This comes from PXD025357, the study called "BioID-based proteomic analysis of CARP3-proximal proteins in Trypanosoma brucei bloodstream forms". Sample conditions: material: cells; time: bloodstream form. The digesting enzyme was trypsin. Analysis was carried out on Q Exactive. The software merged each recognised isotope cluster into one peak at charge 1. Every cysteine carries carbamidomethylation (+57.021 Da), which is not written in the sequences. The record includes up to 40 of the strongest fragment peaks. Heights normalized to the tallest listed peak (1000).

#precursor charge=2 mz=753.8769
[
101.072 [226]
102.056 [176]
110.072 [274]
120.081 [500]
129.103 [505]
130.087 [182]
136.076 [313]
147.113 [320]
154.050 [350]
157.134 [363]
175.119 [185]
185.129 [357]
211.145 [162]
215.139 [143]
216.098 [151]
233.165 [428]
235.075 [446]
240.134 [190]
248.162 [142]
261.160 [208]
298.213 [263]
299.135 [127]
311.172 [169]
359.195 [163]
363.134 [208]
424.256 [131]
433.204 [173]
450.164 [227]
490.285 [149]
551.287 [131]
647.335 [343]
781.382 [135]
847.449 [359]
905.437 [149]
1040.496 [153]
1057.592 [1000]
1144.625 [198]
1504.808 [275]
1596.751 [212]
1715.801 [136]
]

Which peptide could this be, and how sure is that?
1) SM[Oxidation]QSPISITLNDGK	almost certain, 99%

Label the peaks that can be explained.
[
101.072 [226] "imm. Q"
102.056 [176] "unassigned"
110.072 [274] "unassigned"
120.081 [500] "unassigned"
129.103 [505] "y(1)-H2O"
130.087 [182] "y(1)-NH3"
136.076 [313] "unassigned"
147.113 [320] "y(1)"
154.050 [350] "unassigned"
157.134 [363] "unassigned"
175.119 [185] "unassigned"
185.129 [357] "unassigned"
211.145 [162] "unassigned"
215.139 [143] "unassigned"
216.098 [151] "unassigned"
233.165 [428] "unassigned"
235.075 [446] "b(2)"
240.134 [190] "unassigned"
248.162 [142] "unassigned"
261.160 [208] "unassigned"
298.213 [263] "unassigned"
299.135 [127] "b(3)-CH4SO"
311.172 [169] "unassigned"
359.195 [163] "unassigned"
363.134 [208] "b(3)"
424.256 [131] "unassigned"
433.204 [173] "y(4)"
450.164 [227] "b(4)"
490.285 [149] "unassigned"
551.287 [131] "unassigned"
647.335 [343] "y(6)"
781.382 [135] "unassigned"
847.449 [359] "y(8)"
905.437 [149] "unassigned"
1040.496 [153] "unassigned"
1057.592 [1000] "y(10)"
1144.625 [198] "y(11)"
1504.808 [275] "unassigned"
1596.751 [212] "unassigned"
1715.801 [136] "unassigned"
]

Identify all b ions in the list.
b2, b3 and b4.

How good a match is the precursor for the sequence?
-0.2 ppm, based on a calculated m/z of 753.8771.

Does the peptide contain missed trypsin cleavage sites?
Zero.

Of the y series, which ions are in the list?
y1, y4, y6, y8, y10 and y11.